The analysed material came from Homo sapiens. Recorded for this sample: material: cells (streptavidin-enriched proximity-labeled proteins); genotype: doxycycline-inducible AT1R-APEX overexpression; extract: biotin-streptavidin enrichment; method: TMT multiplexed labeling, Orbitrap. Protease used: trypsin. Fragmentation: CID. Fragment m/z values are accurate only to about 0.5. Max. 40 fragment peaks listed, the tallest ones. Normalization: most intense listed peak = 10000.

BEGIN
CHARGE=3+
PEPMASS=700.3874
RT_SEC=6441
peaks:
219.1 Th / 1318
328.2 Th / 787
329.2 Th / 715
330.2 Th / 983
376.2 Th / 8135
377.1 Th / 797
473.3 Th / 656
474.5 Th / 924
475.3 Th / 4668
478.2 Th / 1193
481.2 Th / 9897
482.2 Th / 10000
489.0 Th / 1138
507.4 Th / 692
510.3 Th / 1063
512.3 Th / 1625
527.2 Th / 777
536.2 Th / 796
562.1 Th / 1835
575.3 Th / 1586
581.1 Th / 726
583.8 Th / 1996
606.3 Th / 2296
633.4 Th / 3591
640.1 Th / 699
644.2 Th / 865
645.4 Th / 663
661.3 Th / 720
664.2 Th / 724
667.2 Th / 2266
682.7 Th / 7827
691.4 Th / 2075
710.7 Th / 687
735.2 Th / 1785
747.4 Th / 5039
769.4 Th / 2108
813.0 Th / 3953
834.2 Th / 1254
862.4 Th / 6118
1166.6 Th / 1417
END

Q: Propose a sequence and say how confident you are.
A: {"(+229.16)-SGMFC(+57.02)AIGIVVEMVK(+229.16)": "very strong, 99%"}

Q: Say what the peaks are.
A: 376.2 -> y1, 377.1 -> y1 iso1, 475.3 -> y2, 527.2 -> b8++, 583.8 -> b9++, 606.3 -> y3, 633.4 -> b10++, 644.2 -> y10++, 682.7 -> b11++, 735.2 -> y4, 747.4 -> b12++, 813.0 -> b13++, 834.2 -> y5, 862.4 -> b14++, 1166.6 -> b9

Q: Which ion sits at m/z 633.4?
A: The ion observed at m/z 633.4 is b10++. It represents the first 10 residues (SGMFCAIGIV), charge 2+.